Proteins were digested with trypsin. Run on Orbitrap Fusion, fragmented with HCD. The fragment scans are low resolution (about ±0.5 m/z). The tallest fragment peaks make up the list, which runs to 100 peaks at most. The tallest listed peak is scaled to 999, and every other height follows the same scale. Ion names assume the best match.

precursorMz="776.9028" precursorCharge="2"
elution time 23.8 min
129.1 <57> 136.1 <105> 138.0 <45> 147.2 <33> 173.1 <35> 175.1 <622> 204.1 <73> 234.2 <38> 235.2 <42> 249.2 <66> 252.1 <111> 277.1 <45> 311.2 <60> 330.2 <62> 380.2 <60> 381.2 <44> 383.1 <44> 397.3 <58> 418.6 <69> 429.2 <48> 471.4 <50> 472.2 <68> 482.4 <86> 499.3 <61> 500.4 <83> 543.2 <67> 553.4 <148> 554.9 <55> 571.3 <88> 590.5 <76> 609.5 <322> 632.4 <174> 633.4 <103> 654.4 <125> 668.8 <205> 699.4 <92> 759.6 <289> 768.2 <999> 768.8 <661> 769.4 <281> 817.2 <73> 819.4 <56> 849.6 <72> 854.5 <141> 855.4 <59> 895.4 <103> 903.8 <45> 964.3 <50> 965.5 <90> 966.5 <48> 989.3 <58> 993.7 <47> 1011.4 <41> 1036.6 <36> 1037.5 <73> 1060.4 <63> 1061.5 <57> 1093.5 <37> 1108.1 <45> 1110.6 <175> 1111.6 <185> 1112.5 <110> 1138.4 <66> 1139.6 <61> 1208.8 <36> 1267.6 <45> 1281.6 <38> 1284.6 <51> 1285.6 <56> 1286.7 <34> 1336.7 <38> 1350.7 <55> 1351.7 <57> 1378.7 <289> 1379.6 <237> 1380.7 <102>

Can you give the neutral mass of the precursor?
That works out to 1551.791 Da: (m/z − 1.00728) × 2.

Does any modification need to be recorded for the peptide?
No modification to report.

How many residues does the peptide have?
Length: 13 residues.

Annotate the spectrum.
175.1 (y1 +R); 854.5 (y8); 252.1 (b2 +NH); 380.2 (b3 +Q); 543.2 (b4 +Y); 699.4 (b5 +R); 895.4 (b7 +PV); 1093.5 (b9 +PT); 632.4 (b11 2+ +LG); 1378.7 (b12 +D); 1284.6 (y11-NH3); 234.2 (b2-H2O); 235.2 (b2-NH3); 1350.7 (a12); 768.2 (p-H2O 2+); 768.8 (p-NH3 2+); 136.1 (imm(Y)); 855.4 (y8 isotope); 1379.6 (b12 isotope)

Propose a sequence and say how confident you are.
NHQYRPVPTLGDR
Match confidence: firm, 99%
Alternative assignments: none

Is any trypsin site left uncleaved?
The peptide contains none.

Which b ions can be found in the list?
b2, b3, b4, b5, b7, b9, b11 and b12.

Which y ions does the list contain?
y1 and y8.

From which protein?
Glycoprotein m6b (Gpm6b, A2AEG6), residues 41 to 53.